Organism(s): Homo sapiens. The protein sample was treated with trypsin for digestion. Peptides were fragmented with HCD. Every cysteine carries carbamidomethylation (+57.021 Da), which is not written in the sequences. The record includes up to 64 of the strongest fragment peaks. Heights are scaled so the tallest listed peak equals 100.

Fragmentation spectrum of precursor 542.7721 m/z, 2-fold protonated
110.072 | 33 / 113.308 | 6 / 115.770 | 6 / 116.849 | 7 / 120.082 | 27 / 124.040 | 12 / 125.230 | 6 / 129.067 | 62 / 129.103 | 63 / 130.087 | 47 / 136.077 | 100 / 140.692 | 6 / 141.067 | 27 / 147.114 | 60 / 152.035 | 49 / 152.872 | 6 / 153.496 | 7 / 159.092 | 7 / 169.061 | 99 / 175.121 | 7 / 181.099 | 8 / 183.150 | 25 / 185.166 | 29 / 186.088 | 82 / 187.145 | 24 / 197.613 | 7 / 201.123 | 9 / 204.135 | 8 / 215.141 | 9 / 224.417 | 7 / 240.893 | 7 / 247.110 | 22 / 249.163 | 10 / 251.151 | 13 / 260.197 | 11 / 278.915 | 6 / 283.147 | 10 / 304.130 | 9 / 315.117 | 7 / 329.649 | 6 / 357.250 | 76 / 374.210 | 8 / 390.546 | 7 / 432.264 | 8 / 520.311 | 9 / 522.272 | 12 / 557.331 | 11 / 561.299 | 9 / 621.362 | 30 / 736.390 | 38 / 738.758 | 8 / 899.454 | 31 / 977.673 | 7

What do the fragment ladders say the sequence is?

Precursor m/z = 542.7721, charge = 2+, neutral mass = 1083.530 Da.

y ladder, starting at 19.018 for water plus a proton, read from the C-terminus:
y1 147.114: +128.096 = K
y2 260.197: +113.083 = L/I
y3 357.250: +97.053 = P
y4 520.311: +163.061 = Y
y5 621.362: +101.051 = T
y6 736.390: +115.028 = possibly D
y7 899.454: +163.064 = Y
Remaining mass between the last y ion and MH+: 185.08 = maybe A + N, or G + Q; order not shown

Combined: <185.08>Y<115.028>TYPLK. These steps give only the mass of each gap. Read L as L or I.

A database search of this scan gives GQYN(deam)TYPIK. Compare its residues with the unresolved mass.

The gap of 185.08 is GQ, calculated 185.080.
The gap of 115.028 is N(deam), calculated 115.027.
The peptide's calculated mass is 1083.524 Da.

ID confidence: secure
Matched peaks: 147.114: y1 | 260.197: y2 | 357.250: y3 | 520.311: y4 | 621.362: y5 | 736.390: y6 | 899.454: y7 | 186.088: b2 | 129.103: y1-H2O | 130.087: y1-NH3 | 169.061: b2-NH3 | 374.210: internal YPI | 136.077: Imm-Y